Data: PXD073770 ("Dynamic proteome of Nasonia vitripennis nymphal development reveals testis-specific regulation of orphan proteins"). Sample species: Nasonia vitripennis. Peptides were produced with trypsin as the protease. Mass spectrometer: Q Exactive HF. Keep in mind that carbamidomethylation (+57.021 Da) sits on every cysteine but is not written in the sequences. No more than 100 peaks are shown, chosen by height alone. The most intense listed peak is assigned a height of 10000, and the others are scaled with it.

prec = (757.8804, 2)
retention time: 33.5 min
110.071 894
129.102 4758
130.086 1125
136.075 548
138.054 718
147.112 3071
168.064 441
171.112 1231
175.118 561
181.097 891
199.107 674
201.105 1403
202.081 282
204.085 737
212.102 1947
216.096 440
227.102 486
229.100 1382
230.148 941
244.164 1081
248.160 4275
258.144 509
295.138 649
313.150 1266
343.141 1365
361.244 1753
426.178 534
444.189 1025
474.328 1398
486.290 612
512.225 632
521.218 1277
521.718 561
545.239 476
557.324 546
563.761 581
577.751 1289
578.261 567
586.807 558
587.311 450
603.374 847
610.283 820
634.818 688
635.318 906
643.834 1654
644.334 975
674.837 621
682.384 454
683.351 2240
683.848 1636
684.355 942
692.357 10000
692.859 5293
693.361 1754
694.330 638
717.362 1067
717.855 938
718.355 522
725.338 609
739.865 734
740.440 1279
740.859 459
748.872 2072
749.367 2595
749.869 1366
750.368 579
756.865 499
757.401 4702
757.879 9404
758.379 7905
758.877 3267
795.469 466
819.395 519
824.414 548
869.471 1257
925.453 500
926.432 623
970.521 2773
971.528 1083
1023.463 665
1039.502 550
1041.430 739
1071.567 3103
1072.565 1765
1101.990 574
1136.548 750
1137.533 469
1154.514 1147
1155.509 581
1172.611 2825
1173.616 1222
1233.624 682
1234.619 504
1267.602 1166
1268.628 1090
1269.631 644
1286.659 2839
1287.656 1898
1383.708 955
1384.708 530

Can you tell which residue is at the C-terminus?
K (lysine).

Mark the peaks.
y1 +K 147.112
y2 +T 248.160
y3 +L 361.244
y4 +L 474.328
y5 +E 603.374
y7 +EH 869.471
y8 +T 970.521
y9 +T 1071.567
y10 +T 1172.611
y10++ 586.807
y11 +N 1286.659
y11++ 643.834
y12 +P 1383.708
y12++ 692.357
b2 +MP 229.100
b3 +N 343.141
b4 +T 444.189
b5 +T 545.239
b9 1041.430
b9++ 521.218
b10 +L 1154.514
b11 +L 1267.602
y1-H2O 129.102
y1-NH3 130.086
y2-H2O 230.148
y11-H2O++ 634.818
y11-NH3++ 635.318
y12-H2O++ 683.351
b4-H2O 426.178
a2 201.105
precursor-H2O++ 748.872
precursor-NH3++ 749.367
precursor++ 757.879
int PN 212.102
int NT 216.096
int PNT-H2O 295.138
int PNT 313.150
imm H 110.071
b9++ iso1 521.718
y10++ iso1 587.311
y11++ iso1 644.334
y12-H2O++ iso1 683.848
y12-H2O++ iso2 684.355
y12++ iso1 692.859
y12++ iso2 693.361
precursor-NH3++ iso1 749.869
precursor-NH3++ iso2 750.368
precursor++ iso1 758.379
precursor++ iso2 758.877
y8 iso1 971.528
y9 iso1 1072.565
b10 iso1 1155.509
y10 iso1 1173.616
y11 iso1 1287.656
y12 iso1 1384.708

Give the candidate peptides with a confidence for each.
MPNTTTEHELLTK
Match probability: 99%

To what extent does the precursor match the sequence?
Compared with the calculated m/z (757.8796), the error amounts to +1.1 ppm.

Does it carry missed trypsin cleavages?
Missed cleavages: none.

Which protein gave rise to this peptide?
C-1-tetrahydrofolate synthase, cytoplasmic (A0A7M7QCK2), residues 89 to 101; number of other genes with the same peptide: 1.